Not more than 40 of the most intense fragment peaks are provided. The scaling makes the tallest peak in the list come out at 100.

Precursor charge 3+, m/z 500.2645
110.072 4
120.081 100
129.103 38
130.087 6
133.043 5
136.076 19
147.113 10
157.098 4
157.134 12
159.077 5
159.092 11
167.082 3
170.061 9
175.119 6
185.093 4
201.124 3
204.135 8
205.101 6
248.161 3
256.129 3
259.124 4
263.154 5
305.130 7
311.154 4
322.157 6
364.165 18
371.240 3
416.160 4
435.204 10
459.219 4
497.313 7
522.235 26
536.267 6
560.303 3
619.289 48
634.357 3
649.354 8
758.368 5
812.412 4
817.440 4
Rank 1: VKYITGAFPSAC[Carbamidomethyl]GK
Confidence: probable
PTMs: carbamidomethylation on C12; Elemental formula: C68H107N17O19S; Monoisotopic mass: 1497.7650 Da; Intensity explained: 71%; Bond coverage: 6 of 13; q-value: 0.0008; Protein match: Phosphoenolpyruvate carboxykinase [GTP] (pckG, A0A0B7H049); Protein positions: 255-268
Matched peaks: y(1) at 147.11 | y(2) at 204.14 | y(3) at 364.17 | y(4) at 435.20 | y(5) at 522.24 | y(6) at 619.29 | y(1)-H2O at 129.10 | y(1)-NH3 at 130.09 | int. PS-CO at 157.10 | int. TG at 159.08 | int. PS-H2O at 167.08 | int. PS at 185.09 | int. PSA at 256.13 | int. PSAC[Carbamidomethyl] at 416.16 | immonium F at 120.08 | immonium C(cam) at 133.04 | immonium Y at 136.08

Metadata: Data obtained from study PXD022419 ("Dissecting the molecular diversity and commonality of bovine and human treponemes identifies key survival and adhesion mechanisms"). Protease: trypsin. Note that the instrument was Q Exactive.